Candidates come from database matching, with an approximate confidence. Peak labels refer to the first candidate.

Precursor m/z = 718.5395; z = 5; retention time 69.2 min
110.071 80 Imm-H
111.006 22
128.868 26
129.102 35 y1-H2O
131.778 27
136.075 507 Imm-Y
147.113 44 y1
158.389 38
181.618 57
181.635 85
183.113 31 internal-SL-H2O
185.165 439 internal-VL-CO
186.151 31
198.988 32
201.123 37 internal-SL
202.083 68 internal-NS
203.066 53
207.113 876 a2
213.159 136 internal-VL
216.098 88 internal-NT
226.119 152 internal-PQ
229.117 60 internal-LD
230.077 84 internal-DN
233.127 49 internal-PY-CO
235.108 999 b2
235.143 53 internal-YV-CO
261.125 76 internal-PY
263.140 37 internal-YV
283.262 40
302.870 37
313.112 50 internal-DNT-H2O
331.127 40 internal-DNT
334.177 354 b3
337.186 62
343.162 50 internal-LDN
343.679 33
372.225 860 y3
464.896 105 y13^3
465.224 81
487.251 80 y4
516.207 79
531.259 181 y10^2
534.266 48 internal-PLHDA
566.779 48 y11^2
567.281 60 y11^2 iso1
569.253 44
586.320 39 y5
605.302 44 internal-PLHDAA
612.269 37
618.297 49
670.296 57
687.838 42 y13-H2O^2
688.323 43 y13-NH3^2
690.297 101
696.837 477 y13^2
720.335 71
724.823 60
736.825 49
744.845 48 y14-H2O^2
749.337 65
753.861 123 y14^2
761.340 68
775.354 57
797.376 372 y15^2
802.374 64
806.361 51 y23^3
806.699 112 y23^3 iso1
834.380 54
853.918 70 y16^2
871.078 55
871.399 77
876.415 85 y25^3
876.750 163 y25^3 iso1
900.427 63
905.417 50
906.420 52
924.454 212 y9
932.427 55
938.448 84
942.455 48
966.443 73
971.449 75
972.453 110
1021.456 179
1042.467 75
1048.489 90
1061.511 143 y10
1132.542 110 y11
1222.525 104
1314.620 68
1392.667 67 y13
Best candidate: AYVLDNTNAPLHDAADNSLSNPYAHGSGHVDPQK - 90%
Modifications: none
Elemental formula: C154H230N46O54
Precursor error: -1.5 ppm
Share of listed intensity explained: 74%
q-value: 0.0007
Measured neutral mass: 3587.661 Da
Residues the ladder does not order: A1-Y2, L4-A9, P10-L11, H12-S18, P22-Y23, G26-H29, P32-Q33

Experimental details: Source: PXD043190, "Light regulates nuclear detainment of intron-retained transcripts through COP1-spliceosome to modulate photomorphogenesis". The analysed material came from Arabidopsis thaliana. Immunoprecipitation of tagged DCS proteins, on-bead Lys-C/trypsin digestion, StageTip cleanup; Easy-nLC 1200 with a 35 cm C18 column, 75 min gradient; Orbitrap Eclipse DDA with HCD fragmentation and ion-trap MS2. Sample details: genotype: DCS2 overexpression (YFP tag); treatment: immunoprecipitation bait DCS2 (YFP tag). The enzyme used for digestion was trypsin. The experiment used HCD for fragmentation.